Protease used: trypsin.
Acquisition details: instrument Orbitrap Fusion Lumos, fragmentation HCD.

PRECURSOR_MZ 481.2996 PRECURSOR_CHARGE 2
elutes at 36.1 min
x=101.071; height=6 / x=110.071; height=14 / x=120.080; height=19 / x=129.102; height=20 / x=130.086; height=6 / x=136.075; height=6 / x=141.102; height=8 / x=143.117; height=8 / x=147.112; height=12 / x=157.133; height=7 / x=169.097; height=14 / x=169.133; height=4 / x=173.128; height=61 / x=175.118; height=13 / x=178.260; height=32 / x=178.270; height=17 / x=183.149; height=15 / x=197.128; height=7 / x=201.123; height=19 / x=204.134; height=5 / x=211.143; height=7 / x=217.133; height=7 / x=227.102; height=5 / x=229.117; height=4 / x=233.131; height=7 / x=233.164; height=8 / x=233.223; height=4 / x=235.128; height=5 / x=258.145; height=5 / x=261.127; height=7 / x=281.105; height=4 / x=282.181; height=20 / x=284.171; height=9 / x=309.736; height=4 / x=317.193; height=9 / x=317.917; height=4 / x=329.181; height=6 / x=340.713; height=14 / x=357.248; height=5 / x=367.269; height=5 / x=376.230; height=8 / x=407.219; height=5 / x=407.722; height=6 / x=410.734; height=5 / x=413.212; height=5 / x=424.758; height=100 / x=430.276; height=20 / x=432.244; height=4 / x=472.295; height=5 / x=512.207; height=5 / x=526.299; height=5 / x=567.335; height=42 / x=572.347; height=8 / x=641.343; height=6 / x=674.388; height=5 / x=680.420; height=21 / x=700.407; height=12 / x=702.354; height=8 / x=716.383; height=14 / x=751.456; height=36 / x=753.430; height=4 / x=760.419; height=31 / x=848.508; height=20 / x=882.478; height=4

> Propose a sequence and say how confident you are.
LPALHIAAR
Assignment confidence: 0.99

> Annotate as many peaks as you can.
* 110.07 = Imm-H
* 141.10 = int(PA-CO)
* 169.10 = int(PA)
* 175.12 = y1
* 183.15 = a2
* 211.14 = b2
* 282.18 = b3
* 284.17 = y5++
* 317.19 = y3
* 340.71 = y6++
* 376.23 = y7++
* 424.76 = y8++
* 430.28 = y4
* 472.30 = precursor-H2O++
* 567.34 = y5
* 680.42 = y6
* 751.46 = y7
* 848.51 = y8